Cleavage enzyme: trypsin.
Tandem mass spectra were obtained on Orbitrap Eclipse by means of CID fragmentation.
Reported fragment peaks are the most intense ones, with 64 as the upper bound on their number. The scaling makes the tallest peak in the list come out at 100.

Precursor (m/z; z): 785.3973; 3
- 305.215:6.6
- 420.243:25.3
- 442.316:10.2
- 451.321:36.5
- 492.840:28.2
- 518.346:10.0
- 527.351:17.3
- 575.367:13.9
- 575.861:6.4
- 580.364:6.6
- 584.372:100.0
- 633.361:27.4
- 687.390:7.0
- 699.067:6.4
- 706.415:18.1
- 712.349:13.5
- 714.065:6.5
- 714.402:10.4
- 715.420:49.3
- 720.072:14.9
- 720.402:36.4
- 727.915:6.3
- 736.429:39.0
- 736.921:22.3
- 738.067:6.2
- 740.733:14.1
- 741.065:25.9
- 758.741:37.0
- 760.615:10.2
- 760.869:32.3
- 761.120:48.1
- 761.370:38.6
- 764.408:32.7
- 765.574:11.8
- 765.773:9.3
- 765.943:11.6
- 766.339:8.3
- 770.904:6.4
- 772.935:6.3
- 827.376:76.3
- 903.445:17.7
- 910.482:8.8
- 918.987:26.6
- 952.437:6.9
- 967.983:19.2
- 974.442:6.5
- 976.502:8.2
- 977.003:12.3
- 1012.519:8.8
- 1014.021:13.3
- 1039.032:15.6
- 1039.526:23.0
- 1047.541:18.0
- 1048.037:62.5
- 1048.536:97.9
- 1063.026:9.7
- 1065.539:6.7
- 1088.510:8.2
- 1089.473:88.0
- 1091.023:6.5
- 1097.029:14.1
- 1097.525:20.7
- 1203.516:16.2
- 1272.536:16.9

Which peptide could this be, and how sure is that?
[TMTpro]-DYEDFDNS[Phospho]TK[TMTpro]K[TMTpro]
Estimated confidence: probable

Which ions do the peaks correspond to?
y1: 451.321
y2^2+: 442.316
y3^2+: 492.840
y5^2+: 633.361
y7^2+: 764.408
y10^2+: 967.983
b1: 420.243
b3: 712.349
b4: 827.376
b5: 974.442
b6: 1089.473
b7: 1203.516
b10^2+: 952.437
y4-H3PO4^2+: 527.351
y5-H3PO4^2+: 584.372
y7-H3PO4^2+: 715.420
y8-H3PO4^2+: 772.935
y10-H3PO4^2+: 918.987
b8-H3PO4: 1272.536
b10-H3PO4^2+: 903.445
whole tag: 305.215

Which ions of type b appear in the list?
b1, b3, b4, b5, b6, b7 and b10.

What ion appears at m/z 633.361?
Peak m/z 633.361 -> y5^2+: the last 5 residues (NSTKK), charge 2+.

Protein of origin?
Major facilitator superfamily-related transporter, putative (PF3D7_1129900, Q8II64), residues 312 to 322.

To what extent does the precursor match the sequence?
Expected m/z 785.3960; deviation +1.7 ppm.